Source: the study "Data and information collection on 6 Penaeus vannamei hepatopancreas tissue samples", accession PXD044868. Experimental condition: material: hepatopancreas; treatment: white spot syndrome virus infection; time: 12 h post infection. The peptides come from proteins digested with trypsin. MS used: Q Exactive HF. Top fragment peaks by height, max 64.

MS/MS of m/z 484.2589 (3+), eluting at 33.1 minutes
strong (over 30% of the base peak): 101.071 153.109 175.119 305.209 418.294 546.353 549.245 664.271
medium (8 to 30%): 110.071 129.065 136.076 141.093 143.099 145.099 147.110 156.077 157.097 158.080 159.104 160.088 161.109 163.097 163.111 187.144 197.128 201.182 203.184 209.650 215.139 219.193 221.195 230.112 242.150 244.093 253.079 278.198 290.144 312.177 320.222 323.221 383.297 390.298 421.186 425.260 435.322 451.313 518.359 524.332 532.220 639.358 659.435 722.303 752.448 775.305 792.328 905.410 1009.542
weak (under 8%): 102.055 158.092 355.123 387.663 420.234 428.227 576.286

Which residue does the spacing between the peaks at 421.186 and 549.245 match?
That is a gap of 128.059, so it matches glutamine (Q) (residue mass 128.059).

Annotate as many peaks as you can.
y1 +R = 175.12, y2 +D = 290.14, y3 +M = 421.19, y4 +Q = 549.25, y5 +D = 664.27, y6 +Q = 792.33, y7 +L = 905.41, b1 +[+304.2054]-L = 418.29, b2 +Q = 546.35, b3 +L = 659.44, y1-NH3 = 158.09, y4-NH3 = 532.22, y6-NH3 = 775.31, y6-H2O^2 = 387.66, a1 = 390.30, a2 = 518.36, immonium Q = 101.07, tag ion = 305.21

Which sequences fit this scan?
[+304.2054]-LQLQDQMDR (99%)

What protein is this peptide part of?
Putative beta-tubulin (C7M84_019241, A0A423SFE4), residues 384 to 392; the same sequence is also encoded elsewhere (other genes: 1).

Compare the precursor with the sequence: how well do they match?
-0.3 ppm, based on a calculated m/z of 484.2590.

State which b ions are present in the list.
b1, b2 and b3.